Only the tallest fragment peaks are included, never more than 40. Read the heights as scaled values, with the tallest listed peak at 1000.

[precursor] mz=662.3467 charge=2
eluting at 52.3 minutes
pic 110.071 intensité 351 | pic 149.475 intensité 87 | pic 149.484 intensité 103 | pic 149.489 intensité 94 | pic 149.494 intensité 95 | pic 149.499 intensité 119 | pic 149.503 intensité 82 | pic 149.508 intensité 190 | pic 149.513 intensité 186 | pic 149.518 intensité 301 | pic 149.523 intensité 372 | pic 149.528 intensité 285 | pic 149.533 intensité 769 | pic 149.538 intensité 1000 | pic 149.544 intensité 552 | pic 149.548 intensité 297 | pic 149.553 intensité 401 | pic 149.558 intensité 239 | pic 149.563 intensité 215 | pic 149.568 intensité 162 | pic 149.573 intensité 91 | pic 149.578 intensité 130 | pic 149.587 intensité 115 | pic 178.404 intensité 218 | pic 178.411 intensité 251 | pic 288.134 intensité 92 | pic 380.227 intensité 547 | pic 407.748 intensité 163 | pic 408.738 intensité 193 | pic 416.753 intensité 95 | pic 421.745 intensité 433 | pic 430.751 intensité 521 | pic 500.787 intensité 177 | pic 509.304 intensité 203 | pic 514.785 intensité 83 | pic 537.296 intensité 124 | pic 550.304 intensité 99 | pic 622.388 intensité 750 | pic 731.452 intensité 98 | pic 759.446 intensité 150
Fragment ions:
* 509.304 = b2 +[TMTpro]-GF
* 622.388 = b3 +L
* 759.446 = b4 +H
* 380.227 = b4(2+)
* 430.751 = b5(2+) +T
* 421.745 = b5-H2O(2+)
* 514.785 = b6-H2O(2+)
* 550.304 = b7-H2O(2+)
* 731.452 = a4
* 110.071 = immonium H
Peptide call: [TMTpro]-GFLHTWAGM [strong]
Mods: a TMTpro tag on the N-terminus
Chemical formula: C56[13C]7H91N13[15N]2O14S
Calculated monoisotopic mass: 1322.6766 Da
Backbone bonds with an ion: 4 of 8
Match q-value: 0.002
Protein match: WD repeat-containing protein 76 (WDR76, Q9H967)
Location: 268-276
Organism: Homo sapiens
Termini: one end was not made by the enzyme

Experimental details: The sample is from Homo sapiens. The digesting enzyme was trypsin. Run on Orbitrap Fusion Lumos, fragmented with HCD.